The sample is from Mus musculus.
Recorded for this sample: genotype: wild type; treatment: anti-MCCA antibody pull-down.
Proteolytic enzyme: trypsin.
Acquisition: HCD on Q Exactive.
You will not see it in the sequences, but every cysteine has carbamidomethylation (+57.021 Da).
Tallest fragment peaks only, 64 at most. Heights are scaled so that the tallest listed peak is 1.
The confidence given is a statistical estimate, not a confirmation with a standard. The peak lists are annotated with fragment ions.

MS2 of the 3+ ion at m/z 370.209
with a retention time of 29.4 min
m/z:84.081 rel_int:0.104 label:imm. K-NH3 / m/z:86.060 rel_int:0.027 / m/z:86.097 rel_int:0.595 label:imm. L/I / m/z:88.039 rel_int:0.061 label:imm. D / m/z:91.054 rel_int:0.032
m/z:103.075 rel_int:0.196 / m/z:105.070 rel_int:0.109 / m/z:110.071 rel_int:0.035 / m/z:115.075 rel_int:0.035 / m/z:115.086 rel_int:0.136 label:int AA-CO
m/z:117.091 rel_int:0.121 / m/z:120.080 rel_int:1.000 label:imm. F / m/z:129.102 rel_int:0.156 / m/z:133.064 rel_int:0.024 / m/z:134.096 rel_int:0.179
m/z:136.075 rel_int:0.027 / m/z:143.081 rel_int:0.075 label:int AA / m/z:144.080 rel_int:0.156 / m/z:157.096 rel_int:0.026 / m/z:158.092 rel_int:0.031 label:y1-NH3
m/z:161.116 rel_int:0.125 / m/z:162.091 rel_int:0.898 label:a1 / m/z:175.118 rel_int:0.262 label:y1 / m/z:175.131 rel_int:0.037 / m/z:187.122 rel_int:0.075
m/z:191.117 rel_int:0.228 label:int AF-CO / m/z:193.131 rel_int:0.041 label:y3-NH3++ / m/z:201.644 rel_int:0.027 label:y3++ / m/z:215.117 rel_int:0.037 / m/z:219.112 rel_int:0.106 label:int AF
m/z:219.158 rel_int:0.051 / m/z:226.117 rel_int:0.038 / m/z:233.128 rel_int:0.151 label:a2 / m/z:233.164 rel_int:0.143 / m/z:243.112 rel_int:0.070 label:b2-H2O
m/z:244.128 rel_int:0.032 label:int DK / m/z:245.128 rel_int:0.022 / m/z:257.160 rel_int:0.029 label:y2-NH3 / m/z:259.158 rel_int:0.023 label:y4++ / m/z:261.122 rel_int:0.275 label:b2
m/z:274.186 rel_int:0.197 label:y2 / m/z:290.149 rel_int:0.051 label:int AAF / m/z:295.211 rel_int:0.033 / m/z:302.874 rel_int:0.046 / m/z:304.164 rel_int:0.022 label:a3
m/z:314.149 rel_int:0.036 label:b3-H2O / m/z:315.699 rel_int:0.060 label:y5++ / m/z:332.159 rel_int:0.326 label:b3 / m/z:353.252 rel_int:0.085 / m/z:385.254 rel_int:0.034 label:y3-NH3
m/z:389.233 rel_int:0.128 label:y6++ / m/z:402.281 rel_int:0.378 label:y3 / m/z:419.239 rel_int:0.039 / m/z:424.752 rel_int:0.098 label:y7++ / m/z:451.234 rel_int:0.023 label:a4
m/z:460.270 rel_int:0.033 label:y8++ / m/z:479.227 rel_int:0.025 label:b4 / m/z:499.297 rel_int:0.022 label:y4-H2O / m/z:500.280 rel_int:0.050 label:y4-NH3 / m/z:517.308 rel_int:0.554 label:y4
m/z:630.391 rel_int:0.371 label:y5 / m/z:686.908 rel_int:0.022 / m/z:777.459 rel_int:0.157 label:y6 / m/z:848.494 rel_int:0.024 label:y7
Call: [Acetyl]-FAAFIDKVR
How sure: 85%
Explained intensity: 78%
Bond coverage: 8 of 8
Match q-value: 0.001
Observed mass: 1107.605 Da